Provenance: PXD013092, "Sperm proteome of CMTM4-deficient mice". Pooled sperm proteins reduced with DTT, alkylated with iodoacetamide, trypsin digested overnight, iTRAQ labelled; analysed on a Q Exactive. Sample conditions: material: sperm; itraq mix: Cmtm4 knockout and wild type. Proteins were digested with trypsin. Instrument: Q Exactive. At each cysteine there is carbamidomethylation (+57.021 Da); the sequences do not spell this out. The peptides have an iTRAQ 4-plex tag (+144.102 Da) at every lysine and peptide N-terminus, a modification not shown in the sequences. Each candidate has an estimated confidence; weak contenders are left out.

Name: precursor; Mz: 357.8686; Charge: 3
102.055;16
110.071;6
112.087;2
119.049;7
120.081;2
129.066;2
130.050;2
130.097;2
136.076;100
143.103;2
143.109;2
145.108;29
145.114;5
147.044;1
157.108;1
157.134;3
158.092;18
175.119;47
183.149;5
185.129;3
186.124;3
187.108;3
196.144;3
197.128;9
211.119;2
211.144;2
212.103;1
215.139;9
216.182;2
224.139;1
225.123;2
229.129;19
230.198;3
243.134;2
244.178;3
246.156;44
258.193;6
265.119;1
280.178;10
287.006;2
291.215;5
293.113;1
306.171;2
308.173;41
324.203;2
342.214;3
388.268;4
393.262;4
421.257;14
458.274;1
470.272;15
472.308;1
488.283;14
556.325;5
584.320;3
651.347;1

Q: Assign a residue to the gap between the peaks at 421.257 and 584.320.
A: The observed gap, 163.063, agrees with the residue mass of tyrosine (Y), 163.063.

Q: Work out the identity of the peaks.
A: 175.119: y(1); 246.156: y(2); 488.283: y(4); 651.347: y(5); 308.173: b(1); 421.257: b(2); 584.320: b(3); 157.108: y(1)-H2O; 158.092: y(1)-NH3; 229.129: y(2)-NH3; 342.214: y(3)-NH3; 470.272: y(4)-H2O; 280.178: a(1); 393.262: a(2); 556.325: a(3); 157.134: int(IA-CO); 185.129: int(IA); 215.139: int(EI-CO); 225.123: int(EI-H2O); 243.134: int(EI); 265.119: int(YE-CO); 293.113: int(YE); 102.055: immonium E; 112.087: immonium R-NH3; 136.076: immonium Y; 145.108: whole tag

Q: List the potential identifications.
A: YLYEIAR, 0.99

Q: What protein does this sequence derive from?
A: Albumin (ALB, P02769, Bos taurus), residues 161 to 167; it is shared, with other genes numbering 1.

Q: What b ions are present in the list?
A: b1, b2 and b3.